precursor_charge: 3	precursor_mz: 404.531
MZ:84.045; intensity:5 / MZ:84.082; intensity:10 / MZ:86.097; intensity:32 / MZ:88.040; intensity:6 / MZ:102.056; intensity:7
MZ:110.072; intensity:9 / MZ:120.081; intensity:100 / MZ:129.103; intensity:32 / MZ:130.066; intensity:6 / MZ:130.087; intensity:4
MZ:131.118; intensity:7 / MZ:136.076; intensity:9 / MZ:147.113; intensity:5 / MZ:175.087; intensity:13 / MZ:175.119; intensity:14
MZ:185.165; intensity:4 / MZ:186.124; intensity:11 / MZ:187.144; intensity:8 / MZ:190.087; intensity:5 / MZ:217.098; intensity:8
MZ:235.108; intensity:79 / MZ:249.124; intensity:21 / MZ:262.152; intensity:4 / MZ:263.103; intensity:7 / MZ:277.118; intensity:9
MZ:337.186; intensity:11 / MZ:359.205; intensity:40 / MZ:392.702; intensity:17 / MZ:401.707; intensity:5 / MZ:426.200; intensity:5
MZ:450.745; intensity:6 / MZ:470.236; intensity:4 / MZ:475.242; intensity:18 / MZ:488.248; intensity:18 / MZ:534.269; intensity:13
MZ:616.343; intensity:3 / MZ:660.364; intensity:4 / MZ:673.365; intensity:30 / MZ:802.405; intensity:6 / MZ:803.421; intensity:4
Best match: DFFEGKEPSR
How sure: 0.99
Chemical formula: C54H78N14O18
Backbone bonds with an ion: 8 of 9
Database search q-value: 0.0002
Source protein: Endoplasmic reticulum chaperone BIP (NEMVEDRAFT_v1g216823, A7SSL5)
Organism: Nematostella vectensis
Observed mass: 1210.571 Da
Fragment assignments:
MZ:84.045; intensity:5; label:imm E-H2O / MZ:84.082; intensity:10; label:imm K-NH3 / MZ:86.097; intensity:32; label:none / MZ:88.040; intensity:6; label:a(1) / MZ:102.056; intensity:7; label:imm E
MZ:110.072; intensity:9; label:none / MZ:120.081; intensity:100; label:imm F / MZ:129.103; intensity:32; label:none / MZ:130.066; intensity:6; label:none / MZ:130.087; intensity:4; label:none
MZ:131.118; intensity:7; label:none / MZ:136.076; intensity:9; label:none / MZ:147.113; intensity:5; label:none / MZ:175.087; intensity:13; label:none / MZ:175.119; intensity:14; label:y(1)
MZ:185.165; intensity:4; label:none / MZ:186.124; intensity:11; label:GK internal / MZ:187.144; intensity:8; label:none / MZ:190.087; intensity:5; label:none / MZ:217.098; intensity:8; label:none
MZ:235.108; intensity:79; label:a(2) / MZ:249.124; intensity:21; label:FE-CO internal / MZ:262.152; intensity:4; label:y(2) / MZ:263.103; intensity:7; label:b(2) / MZ:277.118; intensity:9; label:FE internal
MZ:337.186; intensity:11; label:y(6) 2+ / MZ:359.205; intensity:40; label:y(3) / MZ:392.702; intensity:17; label:y(7)-H2O 2+ / MZ:401.707; intensity:5; label:y(7) 2+ / MZ:426.200; intensity:5; label:none
MZ:450.745; intensity:6; label:none / MZ:470.236; intensity:4; label:y(4)-H2O / MZ:475.242; intensity:18; label:y(8) 2+ / MZ:488.248; intensity:18; label:y(4) / MZ:534.269; intensity:13; label:none
MZ:616.343; intensity:3; label:y(5) / MZ:660.364; intensity:4; label:none / MZ:673.365; intensity:30; label:y(6) / MZ:802.405; intensity:6; label:y(7) / MZ:803.421; intensity:4; label:none

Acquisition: Derived from Nematostella vectensis. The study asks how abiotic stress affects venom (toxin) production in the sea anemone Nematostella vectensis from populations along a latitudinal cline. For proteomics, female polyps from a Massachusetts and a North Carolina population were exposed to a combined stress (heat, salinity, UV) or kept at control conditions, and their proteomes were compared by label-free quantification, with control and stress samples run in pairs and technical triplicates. Experimental condition: material: whole polyps (3 females pooled); strain: North Carolina population; treatment: control (20 °C, normal conditions). Cleaved with trypsin. Instrument: Q Exactive; fragmentation: HCD.